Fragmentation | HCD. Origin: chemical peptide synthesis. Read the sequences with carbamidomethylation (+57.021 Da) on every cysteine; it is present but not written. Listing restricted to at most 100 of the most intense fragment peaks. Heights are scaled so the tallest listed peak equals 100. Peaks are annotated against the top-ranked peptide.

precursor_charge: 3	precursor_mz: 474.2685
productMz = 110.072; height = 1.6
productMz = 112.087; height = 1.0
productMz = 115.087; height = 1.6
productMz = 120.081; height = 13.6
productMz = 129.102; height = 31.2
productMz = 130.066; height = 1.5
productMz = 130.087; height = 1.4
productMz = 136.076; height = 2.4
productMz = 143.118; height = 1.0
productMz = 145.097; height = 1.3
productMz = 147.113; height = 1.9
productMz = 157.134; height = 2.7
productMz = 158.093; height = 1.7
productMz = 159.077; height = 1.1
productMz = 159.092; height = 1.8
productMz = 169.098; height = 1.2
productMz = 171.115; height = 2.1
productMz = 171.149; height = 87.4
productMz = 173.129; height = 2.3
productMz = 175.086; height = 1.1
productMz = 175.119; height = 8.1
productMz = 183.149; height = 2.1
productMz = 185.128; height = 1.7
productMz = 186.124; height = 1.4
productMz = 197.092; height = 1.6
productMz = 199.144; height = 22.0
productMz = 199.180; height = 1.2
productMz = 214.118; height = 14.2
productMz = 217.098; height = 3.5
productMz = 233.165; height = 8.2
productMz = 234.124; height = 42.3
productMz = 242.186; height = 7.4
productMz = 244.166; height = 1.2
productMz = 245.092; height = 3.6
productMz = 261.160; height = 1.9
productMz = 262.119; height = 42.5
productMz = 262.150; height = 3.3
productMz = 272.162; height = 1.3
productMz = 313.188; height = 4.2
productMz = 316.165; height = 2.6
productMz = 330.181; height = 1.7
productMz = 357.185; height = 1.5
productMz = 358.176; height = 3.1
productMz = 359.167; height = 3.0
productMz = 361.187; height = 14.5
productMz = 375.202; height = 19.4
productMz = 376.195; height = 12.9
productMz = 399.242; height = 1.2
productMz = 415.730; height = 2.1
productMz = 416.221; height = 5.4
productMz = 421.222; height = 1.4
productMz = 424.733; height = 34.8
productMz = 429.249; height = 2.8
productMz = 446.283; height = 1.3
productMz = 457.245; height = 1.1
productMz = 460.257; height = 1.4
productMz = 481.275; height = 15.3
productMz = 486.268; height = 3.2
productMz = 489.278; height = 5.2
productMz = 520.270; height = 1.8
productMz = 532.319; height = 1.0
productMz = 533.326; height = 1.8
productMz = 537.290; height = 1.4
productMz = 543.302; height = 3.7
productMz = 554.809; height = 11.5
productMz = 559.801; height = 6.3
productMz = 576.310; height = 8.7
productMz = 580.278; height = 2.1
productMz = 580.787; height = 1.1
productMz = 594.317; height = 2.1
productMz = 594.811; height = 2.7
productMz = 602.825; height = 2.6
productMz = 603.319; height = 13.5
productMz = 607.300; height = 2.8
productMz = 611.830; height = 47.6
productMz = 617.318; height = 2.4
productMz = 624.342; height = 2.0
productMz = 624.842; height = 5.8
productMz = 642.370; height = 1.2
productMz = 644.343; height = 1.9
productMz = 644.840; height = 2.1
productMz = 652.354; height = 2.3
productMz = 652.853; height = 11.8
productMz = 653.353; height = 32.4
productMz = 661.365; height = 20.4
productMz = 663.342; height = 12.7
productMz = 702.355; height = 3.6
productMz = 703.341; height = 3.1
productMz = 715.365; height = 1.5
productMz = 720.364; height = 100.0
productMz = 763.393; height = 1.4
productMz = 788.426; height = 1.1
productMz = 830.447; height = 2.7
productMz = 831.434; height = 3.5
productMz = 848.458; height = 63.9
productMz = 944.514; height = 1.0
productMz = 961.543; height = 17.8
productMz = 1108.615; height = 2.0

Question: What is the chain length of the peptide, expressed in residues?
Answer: Residues: 13.

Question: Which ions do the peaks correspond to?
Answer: 112.087 = Imm-R-NH3, 120.081 = Imm-F, 158.093 = y1-NH3, 171.149 = a2, 175.119 = y1, 186.124 = internal KG, 199.144 = b2, 214.118 = internal VN, 233.165 = internal FI-CO, 234.124 = internal NF-CO, 242.186 = internal IK, 261.160 = internal FI, 262.119 = internal NF, 262.150 = y2, 313.188 = b3, 359.167 = y3-NH3, 361.187 = internal VNF, 375.202 = internal NFI, 376.195 = y3, 415.730 = y8-H2O++, 416.221 = y8-NH3++, 424.733 = y8++, 460.257 = b4, 481.275 = y9++, 489.278 = y4, 554.809 = y10++, 576.310 = y5, 602.825 = y11-H2O++, 603.319 = y11-NH3++, 611.830 = y11++, 652.354 = y12-H2O++, 652.853 = y12-NH3++, 661.365 = y12++, 663.342 = y6, 702.355 = y7-H2O, 703.341 = y7-NH3, 720.364 = y7, 830.447 = y8-H2O, 831.434 = y8-NH3, 848.458 = y8, 944.514 = y9-NH3, 961.543 = y9, 1108.615 = y10

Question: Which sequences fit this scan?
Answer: VVNFIKGSSLNSR
Certainty: 0.99

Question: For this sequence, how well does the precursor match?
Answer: From the calculated m/z, 474.2684, an error of +0.2 ppm follows.